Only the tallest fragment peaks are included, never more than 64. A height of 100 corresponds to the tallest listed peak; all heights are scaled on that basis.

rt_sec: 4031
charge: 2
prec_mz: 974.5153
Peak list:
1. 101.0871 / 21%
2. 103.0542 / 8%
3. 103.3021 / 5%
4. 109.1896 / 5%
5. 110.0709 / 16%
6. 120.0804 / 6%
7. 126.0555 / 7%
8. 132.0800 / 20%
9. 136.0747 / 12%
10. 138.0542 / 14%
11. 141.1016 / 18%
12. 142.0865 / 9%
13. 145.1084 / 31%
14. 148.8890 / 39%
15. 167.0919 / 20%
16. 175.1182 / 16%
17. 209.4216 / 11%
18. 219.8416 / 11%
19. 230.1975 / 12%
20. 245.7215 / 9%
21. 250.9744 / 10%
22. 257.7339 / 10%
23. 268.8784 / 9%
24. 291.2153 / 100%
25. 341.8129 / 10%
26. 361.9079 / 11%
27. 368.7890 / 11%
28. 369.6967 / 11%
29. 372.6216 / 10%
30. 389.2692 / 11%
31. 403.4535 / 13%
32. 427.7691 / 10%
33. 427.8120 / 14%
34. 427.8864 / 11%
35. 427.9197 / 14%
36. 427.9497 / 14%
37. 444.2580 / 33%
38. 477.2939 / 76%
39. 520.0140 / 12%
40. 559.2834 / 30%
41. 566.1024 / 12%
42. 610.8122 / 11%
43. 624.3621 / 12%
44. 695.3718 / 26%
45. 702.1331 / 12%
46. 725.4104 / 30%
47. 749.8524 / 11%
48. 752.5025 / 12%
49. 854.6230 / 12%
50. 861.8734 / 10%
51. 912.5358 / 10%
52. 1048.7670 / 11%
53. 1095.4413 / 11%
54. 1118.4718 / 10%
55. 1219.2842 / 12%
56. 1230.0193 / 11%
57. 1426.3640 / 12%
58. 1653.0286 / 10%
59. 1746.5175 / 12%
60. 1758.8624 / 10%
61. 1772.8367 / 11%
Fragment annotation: 291.2153 is y1 +K[iTRAQ4plex]; 477.2939 is y2 +W; 624.3621 is y3 +F; 725.4104 is y4 +T; 695.3718 is y8^2+; 444.2580 is b3 +[iTRAQ4plex]-IAD; 559.2834 is b4 +D; 230.1975 is a1; 120.0804 is imm. F; 136.0747 is imm. Y; 145.1084 is intact tag
Candidate: [iTRAQ4plex]-IADDK[iTRAQ4plex]YNDTFWK[iTRAQ4plex]
Reliability: near certain, 99%
Competing matches: none in contention
Mods: an iTRAQ 4-plex tag on the N-terminus, an iTRAQ 4-plex tag on K5 and an iTRAQ 4-plex tag on K12 | Molecular formula: C82[13C]9H134N19[15N]3O25 | Explained intensity: 38% | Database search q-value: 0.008 | Protein: Endoplasmin (HSP90B1, P14625) | Position in protein: 475-486 | Protein's organism: Homo sapiens | Measured neutral mass: 1947.016 Da | Order taken from the database: I1-D3, K5-D8

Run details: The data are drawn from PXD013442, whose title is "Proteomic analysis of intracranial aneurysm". The analysed material came from Homo sapiens. The sample: material: brain vessel tissue; groups in itraq mix: control and three intracranial aneurysm subgroups (pooled). Protease: trypsin. Setup: LTQ Orbitrap, HCD.